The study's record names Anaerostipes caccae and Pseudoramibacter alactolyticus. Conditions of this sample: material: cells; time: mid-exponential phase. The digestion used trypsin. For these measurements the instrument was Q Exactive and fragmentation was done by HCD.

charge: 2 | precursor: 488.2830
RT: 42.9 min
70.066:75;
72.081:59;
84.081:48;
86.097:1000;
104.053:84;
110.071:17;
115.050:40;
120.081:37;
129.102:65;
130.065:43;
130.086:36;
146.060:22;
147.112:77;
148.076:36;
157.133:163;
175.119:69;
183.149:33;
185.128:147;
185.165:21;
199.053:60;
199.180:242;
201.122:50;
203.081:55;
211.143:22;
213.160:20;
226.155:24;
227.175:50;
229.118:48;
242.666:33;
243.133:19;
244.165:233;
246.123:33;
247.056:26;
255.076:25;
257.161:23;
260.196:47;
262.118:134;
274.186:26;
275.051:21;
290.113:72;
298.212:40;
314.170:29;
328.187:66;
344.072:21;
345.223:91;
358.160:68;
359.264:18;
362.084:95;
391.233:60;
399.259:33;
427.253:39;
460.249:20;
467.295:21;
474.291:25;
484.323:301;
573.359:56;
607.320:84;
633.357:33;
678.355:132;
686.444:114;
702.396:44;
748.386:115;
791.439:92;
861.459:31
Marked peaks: 175.119 y(1), 345.223 y(3), 460.249 y(4), 607.320 y(5), 678.355 y(6), 791.439 y(7), 185.128 b(2), 298.212 b(3), 157.133 a(2), 86.097 imm. L/I, 120.081 imm. F
Potential peptides:
  ALLAFDLGR	99%
PTMs: none
Formula: C45H74N12O12
Calculated monoisotopic mass: 974.5549 Da
Intensity explained: 38%
Protein's organism: Pseudoramibacter alactolyticus
Observed mass: 974.551 Da
Stretches of unproven order: A1-L2, L7-G8